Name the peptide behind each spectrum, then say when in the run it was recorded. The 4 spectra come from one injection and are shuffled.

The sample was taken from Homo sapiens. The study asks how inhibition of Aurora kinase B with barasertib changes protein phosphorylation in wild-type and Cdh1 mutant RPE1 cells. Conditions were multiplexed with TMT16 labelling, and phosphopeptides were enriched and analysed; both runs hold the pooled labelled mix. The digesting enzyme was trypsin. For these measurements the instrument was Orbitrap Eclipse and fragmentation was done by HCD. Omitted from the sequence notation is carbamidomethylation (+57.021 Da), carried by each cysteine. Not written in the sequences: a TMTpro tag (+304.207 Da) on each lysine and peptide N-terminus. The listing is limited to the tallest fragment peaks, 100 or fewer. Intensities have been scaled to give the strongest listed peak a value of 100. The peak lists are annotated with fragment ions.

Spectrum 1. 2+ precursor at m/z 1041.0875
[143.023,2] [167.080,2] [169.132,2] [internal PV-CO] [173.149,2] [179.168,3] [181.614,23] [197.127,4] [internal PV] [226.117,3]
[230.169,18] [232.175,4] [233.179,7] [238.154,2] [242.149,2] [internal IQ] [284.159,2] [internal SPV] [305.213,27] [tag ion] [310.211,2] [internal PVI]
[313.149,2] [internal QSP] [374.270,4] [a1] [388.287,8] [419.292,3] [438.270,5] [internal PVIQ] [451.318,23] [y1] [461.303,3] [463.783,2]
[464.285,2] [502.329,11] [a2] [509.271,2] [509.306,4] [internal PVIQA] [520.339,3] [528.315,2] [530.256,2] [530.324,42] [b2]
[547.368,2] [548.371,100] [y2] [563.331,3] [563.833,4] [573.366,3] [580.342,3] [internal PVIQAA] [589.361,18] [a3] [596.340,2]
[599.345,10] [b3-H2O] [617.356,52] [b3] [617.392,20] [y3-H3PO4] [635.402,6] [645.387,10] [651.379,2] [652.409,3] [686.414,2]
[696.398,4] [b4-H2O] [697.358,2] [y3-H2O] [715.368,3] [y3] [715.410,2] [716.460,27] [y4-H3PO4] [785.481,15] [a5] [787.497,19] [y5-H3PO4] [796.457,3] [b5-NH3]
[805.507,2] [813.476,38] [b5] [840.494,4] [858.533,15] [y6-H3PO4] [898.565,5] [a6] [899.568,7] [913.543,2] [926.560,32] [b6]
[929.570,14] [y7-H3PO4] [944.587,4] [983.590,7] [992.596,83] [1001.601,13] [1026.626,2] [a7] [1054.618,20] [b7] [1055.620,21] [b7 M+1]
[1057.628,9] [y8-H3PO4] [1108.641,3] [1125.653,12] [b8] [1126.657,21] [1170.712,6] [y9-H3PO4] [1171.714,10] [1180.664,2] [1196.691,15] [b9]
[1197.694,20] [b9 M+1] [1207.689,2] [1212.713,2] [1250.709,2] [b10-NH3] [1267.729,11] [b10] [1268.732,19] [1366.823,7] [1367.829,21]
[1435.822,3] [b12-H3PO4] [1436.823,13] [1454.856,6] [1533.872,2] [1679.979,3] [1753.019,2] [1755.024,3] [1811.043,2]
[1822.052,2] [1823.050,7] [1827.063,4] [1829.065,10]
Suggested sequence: PQSPVIQAAAVS(ph)PK
Assignment confidence: very strong, 99%
Elution time: 52.5 minutes

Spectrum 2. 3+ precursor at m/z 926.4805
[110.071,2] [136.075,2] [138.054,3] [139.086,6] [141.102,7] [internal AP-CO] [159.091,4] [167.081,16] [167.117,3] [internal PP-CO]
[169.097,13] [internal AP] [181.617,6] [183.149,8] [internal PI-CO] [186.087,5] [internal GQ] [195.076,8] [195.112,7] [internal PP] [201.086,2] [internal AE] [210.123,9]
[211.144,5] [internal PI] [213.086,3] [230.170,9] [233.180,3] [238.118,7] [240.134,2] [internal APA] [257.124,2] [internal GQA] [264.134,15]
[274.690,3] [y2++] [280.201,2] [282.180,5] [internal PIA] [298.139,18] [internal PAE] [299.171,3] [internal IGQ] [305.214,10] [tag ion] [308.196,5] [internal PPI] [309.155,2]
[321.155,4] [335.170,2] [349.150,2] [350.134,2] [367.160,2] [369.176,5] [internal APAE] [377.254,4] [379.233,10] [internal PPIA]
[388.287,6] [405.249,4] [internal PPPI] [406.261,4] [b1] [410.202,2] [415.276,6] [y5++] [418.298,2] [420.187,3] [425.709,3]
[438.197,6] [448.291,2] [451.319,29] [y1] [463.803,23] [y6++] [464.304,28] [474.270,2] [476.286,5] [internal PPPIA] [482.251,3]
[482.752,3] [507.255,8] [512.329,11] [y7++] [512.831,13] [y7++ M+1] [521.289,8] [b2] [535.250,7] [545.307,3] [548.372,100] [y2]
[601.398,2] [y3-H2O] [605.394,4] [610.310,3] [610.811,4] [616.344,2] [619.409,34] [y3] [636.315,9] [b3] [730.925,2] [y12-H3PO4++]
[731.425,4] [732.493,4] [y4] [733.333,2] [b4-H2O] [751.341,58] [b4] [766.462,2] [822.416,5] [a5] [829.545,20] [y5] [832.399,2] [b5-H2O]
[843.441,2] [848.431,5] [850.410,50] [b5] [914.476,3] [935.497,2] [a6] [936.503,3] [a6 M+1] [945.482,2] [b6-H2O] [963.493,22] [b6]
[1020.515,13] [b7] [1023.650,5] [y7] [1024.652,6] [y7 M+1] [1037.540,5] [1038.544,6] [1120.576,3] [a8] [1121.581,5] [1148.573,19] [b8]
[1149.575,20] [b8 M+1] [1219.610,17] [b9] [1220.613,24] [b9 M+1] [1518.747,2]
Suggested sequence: TDDDVIGQAPAEAS(ph)PPPIAPK
Assignment confidence: very strong, 99%
Elution time: 66.6 minutes

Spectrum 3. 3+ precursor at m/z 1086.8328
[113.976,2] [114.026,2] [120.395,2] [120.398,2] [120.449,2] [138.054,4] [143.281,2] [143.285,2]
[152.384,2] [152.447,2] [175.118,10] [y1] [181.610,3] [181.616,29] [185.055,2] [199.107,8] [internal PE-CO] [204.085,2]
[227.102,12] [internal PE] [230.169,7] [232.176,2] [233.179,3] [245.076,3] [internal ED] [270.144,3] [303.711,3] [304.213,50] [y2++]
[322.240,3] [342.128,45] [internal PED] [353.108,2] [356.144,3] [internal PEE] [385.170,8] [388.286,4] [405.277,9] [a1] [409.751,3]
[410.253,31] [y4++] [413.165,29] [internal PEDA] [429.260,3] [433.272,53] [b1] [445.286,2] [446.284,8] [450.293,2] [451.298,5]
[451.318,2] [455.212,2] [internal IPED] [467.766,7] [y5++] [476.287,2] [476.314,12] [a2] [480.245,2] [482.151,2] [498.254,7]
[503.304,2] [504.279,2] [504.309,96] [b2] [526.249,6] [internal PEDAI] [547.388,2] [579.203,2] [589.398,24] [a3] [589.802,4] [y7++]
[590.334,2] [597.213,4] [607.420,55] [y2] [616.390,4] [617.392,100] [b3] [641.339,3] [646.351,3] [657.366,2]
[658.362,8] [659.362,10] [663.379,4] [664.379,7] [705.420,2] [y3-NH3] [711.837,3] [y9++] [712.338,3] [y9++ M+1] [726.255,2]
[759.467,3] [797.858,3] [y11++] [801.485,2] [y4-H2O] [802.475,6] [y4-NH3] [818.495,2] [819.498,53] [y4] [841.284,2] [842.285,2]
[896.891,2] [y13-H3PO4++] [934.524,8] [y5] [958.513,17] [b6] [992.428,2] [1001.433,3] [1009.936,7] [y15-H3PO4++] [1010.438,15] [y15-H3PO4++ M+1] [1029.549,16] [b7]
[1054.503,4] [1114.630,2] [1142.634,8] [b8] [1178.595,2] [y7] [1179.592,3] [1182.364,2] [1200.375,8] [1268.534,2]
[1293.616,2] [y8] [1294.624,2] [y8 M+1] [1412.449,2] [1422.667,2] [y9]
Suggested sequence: QAIPEDAIPEES(ph)GDEDEDDPDKR
Assignment confidence: very strong, 99%
Elution time: 43.6 minutes

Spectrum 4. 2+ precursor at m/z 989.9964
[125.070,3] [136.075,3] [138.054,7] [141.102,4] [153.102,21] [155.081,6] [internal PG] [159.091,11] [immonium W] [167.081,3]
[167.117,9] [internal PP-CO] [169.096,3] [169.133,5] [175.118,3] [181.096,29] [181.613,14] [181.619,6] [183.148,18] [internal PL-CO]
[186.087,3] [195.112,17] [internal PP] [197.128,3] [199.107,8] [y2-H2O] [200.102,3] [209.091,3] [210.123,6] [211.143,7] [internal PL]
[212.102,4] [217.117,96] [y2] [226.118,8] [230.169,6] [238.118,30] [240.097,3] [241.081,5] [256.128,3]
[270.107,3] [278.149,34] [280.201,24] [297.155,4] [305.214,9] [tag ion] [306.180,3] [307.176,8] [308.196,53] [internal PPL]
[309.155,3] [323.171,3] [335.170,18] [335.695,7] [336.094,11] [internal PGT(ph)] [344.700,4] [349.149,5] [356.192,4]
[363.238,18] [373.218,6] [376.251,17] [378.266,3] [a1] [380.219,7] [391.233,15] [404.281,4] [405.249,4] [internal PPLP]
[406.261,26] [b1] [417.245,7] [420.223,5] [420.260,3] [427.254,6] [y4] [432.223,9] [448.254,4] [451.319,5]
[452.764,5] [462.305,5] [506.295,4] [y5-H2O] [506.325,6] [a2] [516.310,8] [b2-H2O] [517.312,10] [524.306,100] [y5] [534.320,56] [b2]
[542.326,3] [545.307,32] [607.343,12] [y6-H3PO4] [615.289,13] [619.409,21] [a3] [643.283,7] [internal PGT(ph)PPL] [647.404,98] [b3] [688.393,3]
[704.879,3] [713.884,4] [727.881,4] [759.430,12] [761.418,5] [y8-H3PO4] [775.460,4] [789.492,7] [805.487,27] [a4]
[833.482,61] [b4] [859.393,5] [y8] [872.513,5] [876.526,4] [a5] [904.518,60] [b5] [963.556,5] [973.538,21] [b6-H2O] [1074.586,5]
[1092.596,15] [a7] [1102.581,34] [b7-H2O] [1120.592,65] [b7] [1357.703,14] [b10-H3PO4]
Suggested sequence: TQLWASEPGT(ph)PPLPT
Assignment confidence: very strong, 99%
Elution time: 87.2 minutes